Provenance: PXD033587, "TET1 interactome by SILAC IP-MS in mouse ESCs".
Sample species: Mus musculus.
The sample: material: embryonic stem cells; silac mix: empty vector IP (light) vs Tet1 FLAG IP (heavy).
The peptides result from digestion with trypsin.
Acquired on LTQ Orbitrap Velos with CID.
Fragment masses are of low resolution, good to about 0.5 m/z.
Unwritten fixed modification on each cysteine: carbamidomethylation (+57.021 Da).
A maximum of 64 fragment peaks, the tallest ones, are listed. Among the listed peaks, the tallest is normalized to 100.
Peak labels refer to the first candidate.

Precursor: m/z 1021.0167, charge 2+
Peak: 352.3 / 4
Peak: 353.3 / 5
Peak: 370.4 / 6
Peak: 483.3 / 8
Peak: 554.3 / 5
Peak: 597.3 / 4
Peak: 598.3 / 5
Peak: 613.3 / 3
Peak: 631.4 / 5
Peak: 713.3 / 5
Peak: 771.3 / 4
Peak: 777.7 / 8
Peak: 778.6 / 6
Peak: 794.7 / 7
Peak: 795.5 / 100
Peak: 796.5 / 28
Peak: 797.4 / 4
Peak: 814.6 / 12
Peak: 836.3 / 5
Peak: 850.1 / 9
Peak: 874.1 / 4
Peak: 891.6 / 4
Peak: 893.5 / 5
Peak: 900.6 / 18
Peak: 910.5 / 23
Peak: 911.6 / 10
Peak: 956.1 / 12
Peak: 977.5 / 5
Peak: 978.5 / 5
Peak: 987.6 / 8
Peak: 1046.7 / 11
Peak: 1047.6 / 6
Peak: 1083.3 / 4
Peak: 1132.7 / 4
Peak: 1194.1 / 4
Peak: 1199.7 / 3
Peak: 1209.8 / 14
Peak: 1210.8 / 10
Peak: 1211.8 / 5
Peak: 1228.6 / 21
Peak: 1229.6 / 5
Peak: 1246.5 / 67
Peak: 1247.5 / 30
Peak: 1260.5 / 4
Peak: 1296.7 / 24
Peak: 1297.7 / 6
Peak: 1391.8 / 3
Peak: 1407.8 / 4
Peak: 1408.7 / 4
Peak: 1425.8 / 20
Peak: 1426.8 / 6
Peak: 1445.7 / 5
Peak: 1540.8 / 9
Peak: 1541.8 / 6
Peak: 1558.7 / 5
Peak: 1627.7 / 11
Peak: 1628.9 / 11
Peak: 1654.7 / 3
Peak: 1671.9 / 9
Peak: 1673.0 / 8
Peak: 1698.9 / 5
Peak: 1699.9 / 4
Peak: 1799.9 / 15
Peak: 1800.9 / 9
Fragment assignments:
ion	m/z
y3 +QSK(+8)	370.4
y5 +NI	597.3
y7 +PT	795.5
y8 +D	910.5
y9 +K(+8)	1046.7
y10 +Y	1209.8
y11 +S	1296.7
y12 +E	1425.8
y13 +D	1540.8
y14 +S	1627.7
y14²⁺	814.6
y15 +A	1698.9
y15²⁺	850.1
b11	1246.5
b14 +PTN	1558.7
b15 +I	1671.9
y3-H2O	352.3
y3-NH3	353.3
y8-NH3	893.5
y12-H2O	1407.8
b6-H2O	598.3
b9-H2O	977.5
b11-H2O	1228.6
b15-NH3	1654.7
y16²⁺ or b16²⁺	900.6
y16 or b16	1799.9
y7 isotope	796.5
y8 isotope	911.6
y9 isotope	1047.6
y10 isotope	1210.8
b11 isotope	1247.5
y11 isotope	1297.7
b15 isotope	1673.0
y15 isotope	1699.9
First choice: LQTASDESYK(+8)DPTNIQSK(+8) (confidence 99%)
Modified residues: a heavy SILAC label on K10 and a heavy SILAC label on K18; Molecular formula: C73[13C]12H137N19[15N]4O34; Calculated mass: 2039.9982 Da; Intensity explained: 76%; Protein: Spectrin alpha chain, non-erythrocytic 1 (Sptan1, P16546); Protein's organism: Mus musculus; Observed mass: 2040.019 Da; Order not shown by the fragments: L1-T3, P12-T13, Q16-K18